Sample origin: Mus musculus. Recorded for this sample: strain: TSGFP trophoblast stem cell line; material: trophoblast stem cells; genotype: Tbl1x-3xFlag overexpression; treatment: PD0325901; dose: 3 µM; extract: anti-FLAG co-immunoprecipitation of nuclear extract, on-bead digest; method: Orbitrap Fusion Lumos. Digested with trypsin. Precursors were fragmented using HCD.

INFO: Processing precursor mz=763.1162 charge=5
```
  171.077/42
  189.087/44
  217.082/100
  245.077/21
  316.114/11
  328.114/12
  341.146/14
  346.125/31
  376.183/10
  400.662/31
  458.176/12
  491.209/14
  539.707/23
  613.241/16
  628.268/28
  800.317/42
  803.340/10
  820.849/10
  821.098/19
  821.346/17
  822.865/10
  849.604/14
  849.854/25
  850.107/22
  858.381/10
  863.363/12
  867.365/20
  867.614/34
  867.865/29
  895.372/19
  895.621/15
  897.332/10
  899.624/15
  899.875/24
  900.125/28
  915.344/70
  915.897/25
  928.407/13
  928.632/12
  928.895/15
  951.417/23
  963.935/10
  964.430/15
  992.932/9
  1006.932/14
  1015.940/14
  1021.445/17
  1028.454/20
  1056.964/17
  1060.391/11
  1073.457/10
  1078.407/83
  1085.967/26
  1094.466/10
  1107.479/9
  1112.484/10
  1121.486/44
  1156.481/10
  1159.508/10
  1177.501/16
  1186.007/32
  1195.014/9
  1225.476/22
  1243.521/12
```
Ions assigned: a2 (189.087); b2 (217.082); DE internal (245.077); DEA internal (316.114); b3-H2O (328.114); PNE internal (341.146); b3 (346.125); y3 (376.183); y7 2+ (400.662); y8 2+ (458.176); y4 (491.209); y9 2+ (539.707); y10 2+ (613.241); y5 (628.268); y7 (800.317); y8-H2O (897.332); y8 (915.344); y9-H2O (1060.391); y9 (1078.407); y10 (1225.476)
Peptide matches:
1. TDEADAEERGPEENYSRPEAPNEFYDGDHDNDK - 90%
Mods: none
Elemental formula: C157H223N45O67
Calculated monoisotopic mass: 3810.5426 Da
Mass error: +0.5 ppm
Bonds covered: 9 of 32
Organism: Mus musculus
Order not fixed by the main ion series: T1-D2, A4-E23, G27-D28, N31-K33